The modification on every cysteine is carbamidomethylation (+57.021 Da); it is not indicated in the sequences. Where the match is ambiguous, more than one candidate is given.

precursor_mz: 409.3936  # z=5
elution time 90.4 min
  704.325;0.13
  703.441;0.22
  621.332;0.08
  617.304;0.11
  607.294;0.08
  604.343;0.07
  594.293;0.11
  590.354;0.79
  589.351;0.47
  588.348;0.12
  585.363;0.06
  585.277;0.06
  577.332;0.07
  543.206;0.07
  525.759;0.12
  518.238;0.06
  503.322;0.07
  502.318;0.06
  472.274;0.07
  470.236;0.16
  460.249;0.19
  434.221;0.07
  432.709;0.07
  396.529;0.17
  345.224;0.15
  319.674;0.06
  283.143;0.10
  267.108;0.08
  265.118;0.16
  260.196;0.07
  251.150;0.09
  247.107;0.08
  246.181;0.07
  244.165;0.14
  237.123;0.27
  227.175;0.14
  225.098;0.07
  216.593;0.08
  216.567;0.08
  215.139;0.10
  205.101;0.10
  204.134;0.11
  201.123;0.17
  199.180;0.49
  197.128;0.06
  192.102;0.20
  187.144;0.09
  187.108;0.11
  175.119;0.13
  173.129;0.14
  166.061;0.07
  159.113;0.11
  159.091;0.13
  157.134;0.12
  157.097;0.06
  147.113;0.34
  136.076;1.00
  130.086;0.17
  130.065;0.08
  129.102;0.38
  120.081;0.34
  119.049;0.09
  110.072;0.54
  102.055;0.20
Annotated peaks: y1 at 147.113, y2 at 204.134, y4 at 470.236, y5 at 607.294, y7 2+ at 432.709, y9 2+ at 525.759, y10 2+ at 594.293, y10 3+ at 396.529, y11 3+ at 434.221, b2 at 265.118, b4 at 543.206, y1-H2O at 129.102, y1-NH3 at 130.086, y2-NH3 at 187.108, b2-H2O at 247.107, a2 at 237.123, imm. E at 102.055, imm. H at 110.072, imm. Y at 136.076, imm. W at 159.091
Leading candidate: YTYDEAIHSVAWHHEGK
ID confidence: 99%
Molecular formula: C93H127N25O28
Precursor error: +1.7 ppm
Matched intensity: 42%
Cleavages seen: 10 of 16
Source protein: Syntaxin-binding protein 5 (STXBP5, Q5T5C0)
Species: Homo sapiens
Precursor neutral mass: 2041.932 Da
Order not shown by the fragments: Y1-T2, Y3-D4, E5-A6, S9-V10, A11-W12, H14-E15

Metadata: Biological source: Homo sapiens. Conditions of this sample: material: brain tissue; clinical group: idiopathic Parkinson's disease. Enzyme used for proteolysis: trypsin. Instrument used: Q Exactive HF. Fragmentation used: HCD.